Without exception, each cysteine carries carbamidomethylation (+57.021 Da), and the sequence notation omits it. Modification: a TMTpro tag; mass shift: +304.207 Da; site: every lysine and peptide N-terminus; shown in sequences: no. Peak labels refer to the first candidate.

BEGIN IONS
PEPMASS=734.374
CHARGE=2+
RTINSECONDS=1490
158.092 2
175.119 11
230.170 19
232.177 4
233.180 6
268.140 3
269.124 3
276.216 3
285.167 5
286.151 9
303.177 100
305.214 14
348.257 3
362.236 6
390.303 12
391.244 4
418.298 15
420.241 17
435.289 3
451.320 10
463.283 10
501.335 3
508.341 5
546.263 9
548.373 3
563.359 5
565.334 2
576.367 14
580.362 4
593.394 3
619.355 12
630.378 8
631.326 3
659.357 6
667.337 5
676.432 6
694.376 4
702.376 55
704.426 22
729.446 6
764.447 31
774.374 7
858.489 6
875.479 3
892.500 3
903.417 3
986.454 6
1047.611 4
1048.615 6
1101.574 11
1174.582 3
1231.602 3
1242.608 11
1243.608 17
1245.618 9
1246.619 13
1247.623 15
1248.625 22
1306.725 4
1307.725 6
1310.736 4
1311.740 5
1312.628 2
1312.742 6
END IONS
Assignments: y(2) (303.177), precursor-CH4SO(2+) (702.376), b(1) (418.298), whole tag (305.214), a(1) (390.303), y(1) (175.119), b(7)-CH4SO (1101.574), y(4) (546.263), y(2)-NH3 (286.151), b(3)-CH4SO (630.378), y(6) (774.374), b(4)-CH4SO (729.446), y(8)-CH4SO (986.454), b(5)-CH4SO (858.489), y(2)-H2O (285.167), b(3) (694.376), y(7) (903.417), b(2)-CH4SO (501.335), y(1)-NH3 (158.092), b(2) (565.334)
Peptide: LM[Oxidation]EVEQDQR
Confidence in the match: 0.99
Formula: C54[13C]7H103N15[15N]2O22S
Theoretical neutral mass: 1466.7360 Da
Intensity explained: 46%
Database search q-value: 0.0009
Observed mass: 1466.733 Da
Stretches of unproven order: V4-E5, Q6-D7

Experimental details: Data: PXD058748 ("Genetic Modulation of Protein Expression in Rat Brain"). The sample is from Rattus norvegicus. Proteins were cut into peptides with trypsin. Fragmentation was carried out by HCD, with Orbitrap Fusion as the instrument.